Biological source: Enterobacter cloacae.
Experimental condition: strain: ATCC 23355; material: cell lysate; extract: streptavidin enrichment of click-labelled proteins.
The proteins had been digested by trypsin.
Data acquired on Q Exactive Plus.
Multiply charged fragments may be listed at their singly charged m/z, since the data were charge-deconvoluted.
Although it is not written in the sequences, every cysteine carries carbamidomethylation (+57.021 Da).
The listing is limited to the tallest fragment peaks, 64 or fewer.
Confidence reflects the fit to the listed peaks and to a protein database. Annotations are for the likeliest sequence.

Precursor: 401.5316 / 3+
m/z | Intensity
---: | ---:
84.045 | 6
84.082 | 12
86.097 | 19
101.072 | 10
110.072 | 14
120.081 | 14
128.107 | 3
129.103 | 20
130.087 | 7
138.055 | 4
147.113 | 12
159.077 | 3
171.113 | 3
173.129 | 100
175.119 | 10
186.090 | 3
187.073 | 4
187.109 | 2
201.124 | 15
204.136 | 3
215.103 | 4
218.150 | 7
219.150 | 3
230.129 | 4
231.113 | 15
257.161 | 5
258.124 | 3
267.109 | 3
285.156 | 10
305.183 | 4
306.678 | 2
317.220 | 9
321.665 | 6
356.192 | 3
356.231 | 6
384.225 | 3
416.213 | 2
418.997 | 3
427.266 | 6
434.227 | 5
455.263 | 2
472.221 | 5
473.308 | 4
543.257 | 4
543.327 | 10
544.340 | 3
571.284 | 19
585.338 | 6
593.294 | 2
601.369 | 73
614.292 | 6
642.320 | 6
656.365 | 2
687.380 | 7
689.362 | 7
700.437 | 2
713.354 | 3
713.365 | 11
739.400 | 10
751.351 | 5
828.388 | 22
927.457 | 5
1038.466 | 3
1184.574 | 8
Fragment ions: 147.113 y(1) +K, 204.136 y(2) +G, 305.183 y(3) +T, 434.227 y(4) +E, 571.284 y(5) +H, 642.320 y(6) +A, 321.665 y(6)²⁺, 713.354 y(7) +A, 828.388 y(8) +D, 927.457 y(9) +V, 129.103 y(1)-H2O, 130.087 y(1)-NH3, 187.109 y(2)-NH3, 416.213 y(4)-H2O, 258.124 b(2)-H2O, 472.221 b(4)-H2O, 543.257 b(5)-H2O, 614.292 b(6)-H2O, 751.351 b(7)-H2O, 1038.466 b(10)-H2O, 101.072 a(1), 84.045 immonium E-H2O, 84.082 immonium K-NH3, 110.072 immonium H, 120.081 immonium F
Peptide call: QFVDAAHETGK
Confidence: confident
Theoretical neutral mass: 1201.5728 Da
Error: +0.2 ppm
Share of listed intensity explained: 33%
Bonds covered: 9 of 10
Neutral mass: 1201.573 Da
Residues whose order the peaks leave open: Q1-F2